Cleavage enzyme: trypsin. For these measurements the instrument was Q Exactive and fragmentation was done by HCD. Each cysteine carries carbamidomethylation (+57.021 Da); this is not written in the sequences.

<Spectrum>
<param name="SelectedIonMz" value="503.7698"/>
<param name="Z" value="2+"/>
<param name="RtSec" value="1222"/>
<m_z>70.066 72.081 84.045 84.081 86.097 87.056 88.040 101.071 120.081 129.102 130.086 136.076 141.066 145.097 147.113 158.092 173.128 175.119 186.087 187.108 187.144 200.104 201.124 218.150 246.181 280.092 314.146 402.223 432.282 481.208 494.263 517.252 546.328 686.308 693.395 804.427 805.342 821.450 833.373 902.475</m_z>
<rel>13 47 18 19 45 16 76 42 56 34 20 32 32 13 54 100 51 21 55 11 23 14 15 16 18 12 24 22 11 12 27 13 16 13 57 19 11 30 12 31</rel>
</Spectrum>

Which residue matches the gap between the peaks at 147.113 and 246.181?
Subtraction gives 99.068, which matches the residue mass of valine (V) (99.068).

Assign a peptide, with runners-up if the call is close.
NAQFNSVVK
Estimated confidence: 99%

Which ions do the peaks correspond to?
72.081 is imm. V, 84.045 is imm. Q-NH3, 84.081 is imm. K-NH3, 87.056 is a(1), 101.071 is imm. Q, 120.081 is imm. F, 129.102 is y(1)-H2O, 130.086 is y(1)-NH3, 147.113 is y(1), 158.092 is a(2), 186.087 is b(2), 187.108 is SV internal, 200.104 is AQ internal, 246.181 is y(2), 314.146 is b(3), 402.223 is y(7)-H2O(2+), 432.282 is y(4), 546.328 is y(5), 693.395 is y(6), 804.427 is y(7)-NH3, 821.450 is y(7)

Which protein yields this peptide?
26S proteasome non-ATPase regulatory subunit 6 (PSYICH_LOCUS15534, A0A9P0GLI5), residues 363 to 371.

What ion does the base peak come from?
The identity of the m/z 158.092 peak is a(2): the first 2 residues (NA), charge 1+, minus CO.

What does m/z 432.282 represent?
The signal at m/z 432.282 corresponds to y(4), namely the last 4 residues (SVVK), charge 1+.

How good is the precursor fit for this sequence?
The mass error is +0.7 ppm, as the calculated m/z is 503.7694.